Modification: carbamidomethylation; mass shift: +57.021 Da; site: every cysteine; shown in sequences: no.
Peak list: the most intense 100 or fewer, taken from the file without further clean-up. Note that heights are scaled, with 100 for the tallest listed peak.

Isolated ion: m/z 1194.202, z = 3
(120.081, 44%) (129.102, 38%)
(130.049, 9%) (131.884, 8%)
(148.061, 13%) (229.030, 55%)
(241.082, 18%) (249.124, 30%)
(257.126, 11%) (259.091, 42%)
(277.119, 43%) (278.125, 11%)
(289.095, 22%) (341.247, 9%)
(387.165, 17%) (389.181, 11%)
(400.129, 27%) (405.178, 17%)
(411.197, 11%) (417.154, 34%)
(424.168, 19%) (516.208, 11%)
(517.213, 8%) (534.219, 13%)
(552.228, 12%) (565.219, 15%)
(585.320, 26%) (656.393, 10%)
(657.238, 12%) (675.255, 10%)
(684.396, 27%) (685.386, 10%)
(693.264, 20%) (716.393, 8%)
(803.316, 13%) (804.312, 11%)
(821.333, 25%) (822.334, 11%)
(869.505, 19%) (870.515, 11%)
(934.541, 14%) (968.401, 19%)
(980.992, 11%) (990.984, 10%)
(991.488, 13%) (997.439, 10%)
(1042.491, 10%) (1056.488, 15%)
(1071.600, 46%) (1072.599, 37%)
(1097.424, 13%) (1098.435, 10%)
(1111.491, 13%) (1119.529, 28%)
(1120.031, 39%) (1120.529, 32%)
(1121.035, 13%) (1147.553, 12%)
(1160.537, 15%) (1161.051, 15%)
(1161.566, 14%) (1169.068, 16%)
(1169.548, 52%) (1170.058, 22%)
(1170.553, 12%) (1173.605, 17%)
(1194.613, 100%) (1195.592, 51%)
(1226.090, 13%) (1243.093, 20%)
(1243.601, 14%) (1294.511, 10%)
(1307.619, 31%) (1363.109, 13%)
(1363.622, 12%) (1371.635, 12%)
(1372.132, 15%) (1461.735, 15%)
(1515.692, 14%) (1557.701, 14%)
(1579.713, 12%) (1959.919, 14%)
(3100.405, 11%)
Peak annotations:
- 120.08: immonium F
- 130.05: y(1)-H2O
- 148.06: y(1)
- 259.09: y(2)-H2O
- 387.17: int FEQ-H2O
- 389.18: int PQY
- 405.18: int FEQ
- 417.15: int QCQ
- 424.17: y(3)
- 534.22: y(4)-H2O
- 552.23: y(4)
- 585.32: b(5)
- 684.40: b(6)
- 869.51: b(8)
- 870.52: b(8) isotope
- 990.98: b(17) 2+
- 991.49: b(17) 2+ isotope
- 1071.60: b(10)
- 1072.60: b(10) isotope
- 1097.42: y(8)
- 1098.44: y(8) isotope
- 1119.53: b(19) 2+
- 1120.03: b(19) 2+ isotope
- 1120.53: b(19) 2+ 2nd isotope
- 1121.04: b(19) 2+ 3rd isotope
- 1160.54: b(20)-NH3 2+
- 1169.07: b(20) 2+
Shortlist:
1. KVLEDVGKTTPQYM[Oxidation]ENMEQVFEQCQQFEE (low, 45%)
2. KVLEDVGKTTPQYMENM[Oxidation]EQVFEQCQQFEE (low, 45%)
These differ only in where the modification sits.
From protein: Protein kinase C and casein kinase substrate in neurons protein 1 (PACSIN1, Q9BY11); Protein's organism: Homo sapiens; Measured neutral mass: 3579.584 Da

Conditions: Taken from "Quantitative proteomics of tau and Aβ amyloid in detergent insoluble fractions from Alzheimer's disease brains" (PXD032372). Sample: Homo sapiens. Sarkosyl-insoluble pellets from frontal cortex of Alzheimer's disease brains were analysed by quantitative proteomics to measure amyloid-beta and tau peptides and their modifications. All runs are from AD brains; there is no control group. Experimental condition: material: frontal cortex; clinical group: Alzheimer's disease. The protease here was Lys-N. Tandem mass spectra were obtained on Orbitrap Eclipse by means of HCD fragmentation.